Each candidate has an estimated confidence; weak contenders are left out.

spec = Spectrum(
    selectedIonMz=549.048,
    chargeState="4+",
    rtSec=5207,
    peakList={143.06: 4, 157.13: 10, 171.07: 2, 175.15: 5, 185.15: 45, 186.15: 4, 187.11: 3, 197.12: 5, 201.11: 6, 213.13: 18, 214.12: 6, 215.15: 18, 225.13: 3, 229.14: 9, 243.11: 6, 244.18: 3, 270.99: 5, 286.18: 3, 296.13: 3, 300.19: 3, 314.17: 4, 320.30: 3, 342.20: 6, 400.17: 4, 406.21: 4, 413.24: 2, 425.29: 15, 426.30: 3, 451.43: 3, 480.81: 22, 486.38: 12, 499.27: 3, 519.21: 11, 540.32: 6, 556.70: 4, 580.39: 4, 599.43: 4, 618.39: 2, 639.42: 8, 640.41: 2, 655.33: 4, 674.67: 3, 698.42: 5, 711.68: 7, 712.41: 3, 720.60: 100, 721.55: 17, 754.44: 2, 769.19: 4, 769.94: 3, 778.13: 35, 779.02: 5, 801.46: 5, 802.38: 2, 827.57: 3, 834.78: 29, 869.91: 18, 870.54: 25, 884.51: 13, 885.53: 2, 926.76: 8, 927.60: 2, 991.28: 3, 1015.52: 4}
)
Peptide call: IVELALDPVRGEFDVDHLR
Chance of being right: 99%
Modified residues: none
Elemental formula: C98H157N27O30
Monoisotopic mass: 2192.1590 Da
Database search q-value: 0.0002
Protein: protein adenylyltransferase (HKX05_10445, A0A7Y7QZN5)
Residues the ladder does not order: I1-V2, P8-V15, H17-L18
Assignments:
720.60 b13++ or y12++
185.15 a2+
778.13 y13++ or b14++
834.78 y14++
480.81 y12+++
213.13 b2+
869.91 y15++
425.29 y3+
519.21 y13+++
157.13 y1-H2O+
926.76 y16++
342.20 b3+
540.32 y4+
175.15 y1+
314.17 a3+
426.30 y3+ isotope
827.57 b15++

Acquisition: Organisms in this study: Rhizobium sp. Leaf68 and Sphingomonas sp. Leaf257. Peptides were generated by digestion with trypsin. Acquisition: HCD on Orbitrap Fusion. Low-resolution MS/MS; allow 0.5 m/z on fragment masses.